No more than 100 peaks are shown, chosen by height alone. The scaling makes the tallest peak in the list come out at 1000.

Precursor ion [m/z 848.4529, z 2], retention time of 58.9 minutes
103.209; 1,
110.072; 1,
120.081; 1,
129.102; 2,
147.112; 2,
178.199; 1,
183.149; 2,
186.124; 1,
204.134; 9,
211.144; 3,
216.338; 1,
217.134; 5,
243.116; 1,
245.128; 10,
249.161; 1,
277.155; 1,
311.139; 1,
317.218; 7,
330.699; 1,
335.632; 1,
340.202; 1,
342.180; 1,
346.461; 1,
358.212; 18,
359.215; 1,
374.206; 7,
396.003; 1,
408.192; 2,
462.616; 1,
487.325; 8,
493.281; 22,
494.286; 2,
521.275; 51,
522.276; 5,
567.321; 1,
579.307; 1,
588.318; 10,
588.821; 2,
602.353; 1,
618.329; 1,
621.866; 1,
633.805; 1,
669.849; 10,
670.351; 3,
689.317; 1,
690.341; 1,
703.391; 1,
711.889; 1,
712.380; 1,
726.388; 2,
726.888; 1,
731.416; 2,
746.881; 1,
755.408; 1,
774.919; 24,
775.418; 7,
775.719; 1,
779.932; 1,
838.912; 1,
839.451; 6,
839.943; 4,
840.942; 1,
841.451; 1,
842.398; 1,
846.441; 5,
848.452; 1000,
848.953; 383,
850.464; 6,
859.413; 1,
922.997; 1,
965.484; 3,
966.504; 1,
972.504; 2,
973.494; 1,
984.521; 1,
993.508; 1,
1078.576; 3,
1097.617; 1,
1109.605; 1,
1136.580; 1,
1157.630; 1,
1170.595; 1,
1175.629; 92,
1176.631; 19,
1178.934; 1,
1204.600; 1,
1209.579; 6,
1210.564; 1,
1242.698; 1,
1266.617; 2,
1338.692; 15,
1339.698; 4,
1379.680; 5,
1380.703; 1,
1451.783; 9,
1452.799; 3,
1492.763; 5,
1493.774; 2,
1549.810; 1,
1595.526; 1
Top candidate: FPLYPLDFTDGIIGK
Confidence: 99%
Molecular formula: C83H122N16O22
Ion assignments: y1 147.112; y2 204.134; y3 317.218; y5 487.325; y6 602.353; y7 703.391; y8 850.464; y9 965.484; y10 1078.576; y11 1175.629; y11 2+ 588.318; y12 1338.692; y12 2+ 669.849; y13 1451.783; y13 2+ 726.388; y14 2+ 774.919; b2 245.128; b3 358.212; b4 521.275; b5 618.329; b6 731.416; b7 846.441; b8 993.508; b10 1209.579; b11 1266.617; b12 1379.680; b13 1492.763; b14 1549.810; y1-H2O 129.102; y2-H2O 186.124; y11-H2O 1157.630; y11-H2O 2+ 579.307; b3-H2O 340.202; a2 217.134; a4 493.281; p-H2O 2+ 839.451; p 2+ 848.452; internal PL-CO 183.149; internal PL 211.144; internal LY-CO 249.161; internal LY 277.155; internal PLY 374.206; internal PLDFTD 689.317; imm. F 120.081; b3 iso1 359.215; a4 iso1 494.286; b4 iso1 522.276; y11 2+ iso1 588.821; y12 2+ iso1 670.351; y13 2+ iso1 726.888; y14 2+ iso1 775.418; p 2+ iso1 848.953; y11 iso1 1176.631; y12 iso1 1339.698; y13 iso1 1452.799; b13 iso1 1493.774

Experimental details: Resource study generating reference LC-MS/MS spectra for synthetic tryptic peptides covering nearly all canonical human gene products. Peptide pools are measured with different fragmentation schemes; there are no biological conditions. Fragmentation was done with HCD. These are synthetic peptides, not a digest.